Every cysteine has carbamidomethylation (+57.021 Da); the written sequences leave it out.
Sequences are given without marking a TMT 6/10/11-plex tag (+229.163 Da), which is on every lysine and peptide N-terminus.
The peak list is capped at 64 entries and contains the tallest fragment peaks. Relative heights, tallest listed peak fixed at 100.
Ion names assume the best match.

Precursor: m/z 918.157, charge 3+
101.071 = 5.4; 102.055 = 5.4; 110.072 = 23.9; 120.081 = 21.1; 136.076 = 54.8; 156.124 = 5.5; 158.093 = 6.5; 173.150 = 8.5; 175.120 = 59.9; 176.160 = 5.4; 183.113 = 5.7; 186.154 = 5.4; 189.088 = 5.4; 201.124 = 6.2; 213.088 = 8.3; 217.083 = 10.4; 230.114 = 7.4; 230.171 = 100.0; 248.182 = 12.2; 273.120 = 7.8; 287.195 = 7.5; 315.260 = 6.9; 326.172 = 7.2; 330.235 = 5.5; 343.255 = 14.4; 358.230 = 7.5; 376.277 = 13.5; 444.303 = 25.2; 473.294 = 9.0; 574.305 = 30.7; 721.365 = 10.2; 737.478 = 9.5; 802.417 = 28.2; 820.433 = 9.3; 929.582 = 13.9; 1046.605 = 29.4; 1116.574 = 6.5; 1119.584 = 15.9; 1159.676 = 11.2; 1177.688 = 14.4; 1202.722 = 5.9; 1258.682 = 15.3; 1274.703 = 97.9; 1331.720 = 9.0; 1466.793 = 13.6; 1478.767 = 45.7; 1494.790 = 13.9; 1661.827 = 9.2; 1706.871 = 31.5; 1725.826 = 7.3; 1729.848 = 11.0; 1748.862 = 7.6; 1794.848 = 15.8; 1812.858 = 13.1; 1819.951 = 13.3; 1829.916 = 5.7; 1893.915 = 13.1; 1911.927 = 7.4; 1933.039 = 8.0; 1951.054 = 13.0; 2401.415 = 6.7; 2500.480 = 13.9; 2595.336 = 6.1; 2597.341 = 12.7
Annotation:
- y1 +R, 175.120
- y7, 721.365
- y8 +V, 820.433
- y10 +LI, 1046.605
- y12 +PD, 1258.682
- y14 +GY, 1478.767
- y16 +KN[+0.9840], 1951.054
- b1 +G, 287.195
- b2 +A, 358.230
- b4 +TD, 574.305
- b6 +ID, 802.417
- b7 +K, 1159.676
- b8 +N[+0.9840], 1274.703
- b9 +G, 1331.720
- b10 +Y, 1494.790
- b12 +PD, 1706.871
- b13 +L, 1819.951
- b14 +I, 1933.039
- y1-NH3, 158.093
- y2-NH3, 273.120
- a2, 330.235
- a10, 1466.793
- internal TD-CO, 189.088
- internal PD, 213.088
- internal TD, 217.083
- internal PDL, 326.172
- internal DK, 473.294
- Imm-F, 120.081
- Imm-Y, 136.076
- tag ion, 230.171
Call: GATDIDKN[+0.9840]GYPDLIVGAFGVDR, probability 99%
Modifications: deamidation on N8
Chemical formula: C117[13C]8H196N28[15N]2O39
Monoisotopic mass: 2751.4485 Da
Explained intensity: 67%
Backbone bonds with an ion: 13 of 21
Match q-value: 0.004
Measured neutral mass: 2751.449 Da
Order not fixed by the main ion series: T3-D4, I5-D6, P11-D12, G16-D21

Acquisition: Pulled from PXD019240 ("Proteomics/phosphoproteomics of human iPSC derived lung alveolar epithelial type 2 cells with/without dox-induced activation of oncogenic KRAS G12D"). The sample originates from Homo sapiens. Tryptic digestion, TMT 10-plex labelling of eight samples, pooling, basic reversed-phase HPLC into 12 fractions; each fraction analysed directly for proteome and after phosphopeptide enrichment; HCD on Q Exactive HF-X; MaxQuant/Andromeda peak lists. Recorded for this sample: strain: iPSC line with NKX2-1 GFP and SFTPC tdTomato reporters; material: iPSC-derived alveolar epithelial type 2 cells; genotype: doxycycline-inducible KRAS G12D in AAVS1; extract: whole proteome; tmt mix: doxycycline vs vehicle. The peptides come from proteins digested with trypsin. The mass spectrometer was Q Exactive HF-X. Charge deconvolution was applied to those fragments whose charge was readable.